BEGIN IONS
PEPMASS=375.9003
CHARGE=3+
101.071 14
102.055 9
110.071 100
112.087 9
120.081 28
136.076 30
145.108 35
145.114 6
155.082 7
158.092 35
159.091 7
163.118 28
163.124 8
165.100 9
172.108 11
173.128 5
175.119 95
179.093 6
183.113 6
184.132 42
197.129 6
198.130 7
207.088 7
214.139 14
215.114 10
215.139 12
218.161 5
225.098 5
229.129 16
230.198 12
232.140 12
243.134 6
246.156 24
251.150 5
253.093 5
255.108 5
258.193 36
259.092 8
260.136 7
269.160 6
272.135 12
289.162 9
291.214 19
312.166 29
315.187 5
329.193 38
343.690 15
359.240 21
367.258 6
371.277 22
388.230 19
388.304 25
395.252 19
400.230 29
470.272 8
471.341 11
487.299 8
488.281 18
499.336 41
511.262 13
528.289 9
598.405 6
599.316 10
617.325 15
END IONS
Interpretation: (itraq4)-LLQVQAPGR
Probability: 0.99
Modifications: an iTRAQ 4-plex tag on the N-terminus | Chemical formula: C47[13C]3H88N15[15N]O13 | Calculated mass: 1124.6788 Da | Intensity explained: 42% | Backbone bonds with an ion: 8 of 8 | Protein: Dynein regulatory complex protein 10 (Iqcd, Q9D3V1) | Position in protein: 165-173 | Taxon: Mus musculus | Measured neutral mass: 1124.679 Da | Order not fixed by the main ion series: none
Ion assignments:
- imm Q, 101.071
- imm R-NH3, 112.087
- whole tag, 145.108
- y_1-NH3, 158.092
- y_3^2+, 165.100
- y_1, 175.119
- y_2-NH3, 215.114
- a_1, 230.198
- y_2, 232.140
- b_1, 258.193
- y_3-NH3, 312.166
- y_3, 329.193
- b_2, 371.277
- y_4, 400.230
- a_3, 471.341
- b_3, 499.336
- y_5-NH3, 511.262
- y_5, 528.289
- b_4, 598.405

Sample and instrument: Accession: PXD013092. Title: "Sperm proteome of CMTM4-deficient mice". Sampled organism(s): Mus musculus. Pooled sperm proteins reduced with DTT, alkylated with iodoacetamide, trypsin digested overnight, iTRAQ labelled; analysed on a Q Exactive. Sample details: material: sperm; itraq mix: Cmtm4 knockout and wild type. The digestion used trypsin. Data were collected on Q Exactive.